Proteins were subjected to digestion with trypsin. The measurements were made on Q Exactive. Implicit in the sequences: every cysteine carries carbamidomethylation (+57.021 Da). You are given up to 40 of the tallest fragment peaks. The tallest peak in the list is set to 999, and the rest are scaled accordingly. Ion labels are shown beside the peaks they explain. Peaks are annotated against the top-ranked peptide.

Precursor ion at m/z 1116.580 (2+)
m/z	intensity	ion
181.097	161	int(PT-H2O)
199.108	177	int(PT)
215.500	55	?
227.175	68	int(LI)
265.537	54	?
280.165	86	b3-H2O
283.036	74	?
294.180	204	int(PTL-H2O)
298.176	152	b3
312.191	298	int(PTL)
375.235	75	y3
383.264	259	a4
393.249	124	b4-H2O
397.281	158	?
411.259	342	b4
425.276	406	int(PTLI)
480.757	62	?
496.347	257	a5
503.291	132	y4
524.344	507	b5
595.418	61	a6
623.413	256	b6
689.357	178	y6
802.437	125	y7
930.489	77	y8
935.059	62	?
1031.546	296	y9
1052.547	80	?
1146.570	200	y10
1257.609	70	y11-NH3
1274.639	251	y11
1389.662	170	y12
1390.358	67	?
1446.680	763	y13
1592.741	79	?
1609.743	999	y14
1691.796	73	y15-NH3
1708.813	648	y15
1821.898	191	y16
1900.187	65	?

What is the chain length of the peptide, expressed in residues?
20 residues.

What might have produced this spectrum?
VPTLIVYGDQDTQLGEQSLR
Conf.: 99%

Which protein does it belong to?
Putative protein-lysine deacylase ABHD14B (ABHD14B, A0A671W9Q2), residues 153 to 172.

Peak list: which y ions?
y3, y4, y6, y7, y8, y9, y10, y11, y12, y13, y14, y15 and y16.

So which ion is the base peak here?
At m/z 1609.743: y14, corresponding to the last 14 residues (YGDQDTQLGEQSLR), charge 1+.